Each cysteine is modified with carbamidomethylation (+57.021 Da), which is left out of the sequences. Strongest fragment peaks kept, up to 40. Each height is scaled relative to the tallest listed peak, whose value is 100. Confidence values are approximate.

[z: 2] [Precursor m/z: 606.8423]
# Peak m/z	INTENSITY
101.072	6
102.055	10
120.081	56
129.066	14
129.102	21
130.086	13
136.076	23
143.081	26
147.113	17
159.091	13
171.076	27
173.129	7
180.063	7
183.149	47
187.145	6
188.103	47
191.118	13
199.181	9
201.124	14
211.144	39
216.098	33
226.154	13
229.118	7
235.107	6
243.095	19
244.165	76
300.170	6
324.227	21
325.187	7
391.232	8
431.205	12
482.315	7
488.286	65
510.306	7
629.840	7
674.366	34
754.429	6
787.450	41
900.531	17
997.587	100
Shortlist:
- NTPLLWPFPK (very high)
Precursor mass error: -0.2 ppm; Intensity explained: 76%; Source protein: Uncharacterized protein si:ch211-210c8.6 (si:ch211-210c8.6, A0A8M9PFL7); Location: 248-257; Residues the ladder does not order: N1-T2
Peak annotations: 147.11 y1 | 244.17 y2 | 391.23 y3 | 488.29 y4 | 674.37 y5 | 787.45 y6 | 900.53 y7 | 997.59 y8 | 216.10 b2 | 129.10 y1-H2O | 130.09 y1-NH3 | 226.15 y2-H2O | 188.10 a2 | 183.15 int. PL-CO | 211.14 int. PL | 300.17 int. LW | 324.23 int. PLL | 431.21 int. WPF | 510.31 int. PLLW | 754.43 int. PLLWPF | 120.08 imm(F) | 159.09 imm(W)

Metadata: The sample under study is from Danio rerio. Digestion of the proteins employed trypsin. These spectra were measured on Q Exactive. Multiply charged fragments may be listed at their singly charged m/z, since the data were charge-deconvoluted.